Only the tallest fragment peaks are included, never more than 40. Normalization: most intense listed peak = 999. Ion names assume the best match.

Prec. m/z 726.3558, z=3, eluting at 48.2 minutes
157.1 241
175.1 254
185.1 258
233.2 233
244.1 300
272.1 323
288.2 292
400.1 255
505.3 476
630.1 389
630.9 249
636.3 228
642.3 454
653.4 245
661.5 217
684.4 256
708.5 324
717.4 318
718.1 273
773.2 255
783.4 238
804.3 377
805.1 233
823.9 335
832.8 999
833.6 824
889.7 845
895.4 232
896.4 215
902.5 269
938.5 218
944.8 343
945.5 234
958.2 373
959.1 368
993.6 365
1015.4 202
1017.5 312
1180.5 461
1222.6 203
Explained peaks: 175.1 (y1) | 505.3 (y5) | 642.3 (y6) | 902.5 (y8) | 1017.5 (y9) | 1180.5 (y10) | 804.3 (y14++) | 832.8 (y15++) | 889.7 (y16++) | 636.3 (y17+++) | 272.1 (b3) | 400.1 (b4) | 157.1 (y1-H2O) | 244.1 (a3)
Peptide: DGVQLGPSDKYDFLHTAGTR
Certainty: 99%
Mass error: -4.3 ppm
Backbone bonds with an ion: 10 of 19
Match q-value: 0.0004
Observed mass: 2176.046 Da
Order not shown by the fragments: D1-V3, P7-K10, F13-L14, T16-T19

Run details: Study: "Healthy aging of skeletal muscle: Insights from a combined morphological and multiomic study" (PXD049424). Organism of origin: Homo sapiens. The sample: material: skeletal muscle biopsy; clinical group: healthy (no neuromuscular disorder); extract: whole tissue protein lysate, tryptic digest. The proteins were cleaved with trypsin. Acquired on Orbitrap Fusion Lumos with HCD. The fragment scans are low resolution (about ±0.5 m/z).